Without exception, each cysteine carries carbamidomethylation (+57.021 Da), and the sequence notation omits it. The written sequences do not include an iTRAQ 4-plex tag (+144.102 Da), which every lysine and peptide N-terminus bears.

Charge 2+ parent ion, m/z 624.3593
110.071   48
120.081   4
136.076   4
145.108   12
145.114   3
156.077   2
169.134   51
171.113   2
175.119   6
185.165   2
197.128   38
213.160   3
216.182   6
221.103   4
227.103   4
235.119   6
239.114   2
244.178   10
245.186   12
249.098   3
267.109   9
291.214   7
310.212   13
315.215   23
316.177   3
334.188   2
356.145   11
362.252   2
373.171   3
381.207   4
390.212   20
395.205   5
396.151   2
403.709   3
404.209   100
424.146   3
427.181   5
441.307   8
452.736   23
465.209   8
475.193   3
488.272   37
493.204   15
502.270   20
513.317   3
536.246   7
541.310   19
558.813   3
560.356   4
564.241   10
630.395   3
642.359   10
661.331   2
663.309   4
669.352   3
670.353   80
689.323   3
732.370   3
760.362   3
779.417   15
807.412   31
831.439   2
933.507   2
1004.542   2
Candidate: VAPEEHPVLL
Reliability: 99%
Not ruled out: -
PTMs: only the fixed ones
Calculated mass: 1246.7043 Da
Share of listed intensity explained: 79%
Cleavages seen: 8 of 9
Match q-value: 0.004
Neutral mass: 1246.704 Da
Residues the ladder does not order: P3-E4
Assigned peaks:
110.071   48 = Imm-H
120.081   4 = unassigned
136.076   4 = unassigned
145.108   12 = intact tag
145.114   3 = unassigned
156.077   2 = unassigned
169.134   51 = int(PV-CO)
171.113   2 = unassigned
175.119   6 = unassigned
185.165   2 = int(VL-CO)
197.128   38 = int(PV)
213.160   3 = int(VL)
216.182   6 = a1
221.103   4 = unassigned
227.103   4 = int(PE)
235.119   6 = int(HP)
239.114   2 = int(EH-CO)
244.178   10 = b1
245.186   12 = y2
249.098   3 = int(EH-H2O)
267.109   9 = int(EH)
291.214   7 = unassigned
310.212   13 = int(PVL)
315.215   23 = b2
316.177   3 = unassigned
334.188   2 = int(HPV)
356.145   11 = int(PEE)
362.252   2 = unassigned
373.171   3 = unassigned
381.207   4 = unassigned
390.212   20 = unassigned
395.205   5 = b6-H2O^2
396.151   2 = int(EEH)
403.709   3 = unassigned
404.209   100 = b6^2
424.146   3 = unassigned
427.181   5 = int(APEE)
441.307   8 = y4
452.736   23 = b7^2
465.209   8 = unassigned
475.193   3 = unassigned
488.272   37 = unassigned
493.204   15 = int(PEEH)
502.270   20 = b8^2
513.317   3 = a4
536.246   7 = unassigned
541.310   19 = b4
558.813   3 = b9^2
560.356   4 = unassigned
564.241   10 = unassigned
630.395   3 = unassigned
642.359   10 = a5
661.331   2 = unassigned
663.309   4 = unassigned
669.352   3 = unassigned
670.353   80 = b5
689.323   3 = int(PEEHPV)
732.370   3 = unassigned
760.362   3 = unassigned
779.417   15 = a6
807.412   31 = b6
831.439   2 = unassigned
933.507   2 = y8
1004.542   2 = y9

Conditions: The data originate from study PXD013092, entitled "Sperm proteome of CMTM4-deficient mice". The sample was sourced from Mus musculus. Conditions of this sample: material: sperm; itraq mix: Cmtm4 knockout and wild type. Cleavage enzyme: trypsin. Instrument = Q Exactive.